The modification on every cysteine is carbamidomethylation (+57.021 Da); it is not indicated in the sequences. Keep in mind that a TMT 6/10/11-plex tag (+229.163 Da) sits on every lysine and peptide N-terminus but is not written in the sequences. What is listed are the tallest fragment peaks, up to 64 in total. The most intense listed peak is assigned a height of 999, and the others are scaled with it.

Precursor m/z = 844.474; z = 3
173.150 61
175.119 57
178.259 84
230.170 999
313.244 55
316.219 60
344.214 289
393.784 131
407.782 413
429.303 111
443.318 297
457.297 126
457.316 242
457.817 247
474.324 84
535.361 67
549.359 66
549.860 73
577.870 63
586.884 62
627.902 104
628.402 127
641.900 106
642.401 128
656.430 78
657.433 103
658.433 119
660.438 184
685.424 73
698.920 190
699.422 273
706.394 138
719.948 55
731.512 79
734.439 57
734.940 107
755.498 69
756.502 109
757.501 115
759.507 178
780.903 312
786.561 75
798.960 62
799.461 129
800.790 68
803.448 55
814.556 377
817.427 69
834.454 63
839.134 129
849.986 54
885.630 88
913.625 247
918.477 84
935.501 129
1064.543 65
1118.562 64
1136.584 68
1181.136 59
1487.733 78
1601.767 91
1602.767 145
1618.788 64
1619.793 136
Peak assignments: 706.39 (y(4)), 834.45 (y(5)), 935.50 (y(6)), 1064.54 (y(7)), 1618.79 (y(13)), 344.21 (b(1)), 457.30 (b(2)), 814.56 (b(3)), 407.78 (b(3)++), 913.63 (b(4)), 457.32 (b(4)++), 549.36 (b(6)++), 577.87 (b(7)++), 641.90 (b(8)++), 698.92 (b(9)++), 734.44 (b(10)++), 798.96 (b(11)++), 817.43 (y(5)-NH3), 918.48 (y(6)-NH3), 1118.56 (y(8)-NH3), 1601.77 (y(13)-NH3), 316.22 (a(1)), 429.30 (a(2)), 786.56 (a(3)), 885.63 (a(4)), 230.17 (tag ion), 457.82 (b(4)++ 13C), 549.86 (b(6)++ 13C), 642.40 (b(8)++ 13C), 699.42 (b(9)++ 13C), 1602.77 (y(13)-NH3 13C)
Peptide: NLKVPSGQNAETQKTDN
Posterior probability: 99%
Modifications: only the fixed ones
Elemental formula: C99[13C]12H186N27[15N]3O36
Neutral mass: 2530.400 Da

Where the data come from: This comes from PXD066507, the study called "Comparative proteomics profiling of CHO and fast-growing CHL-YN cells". The sample material stems from Cricetulus griseus. Sample details: tmt channels: CHO-K1-IgG cells, CHL-YN-IgG cells, lung tissue (triplicates); fraction: 12. Peptides were generated by digestion with trypsin. Data were collected with HCD fragmentation on Orbitrap Fusion Lumos.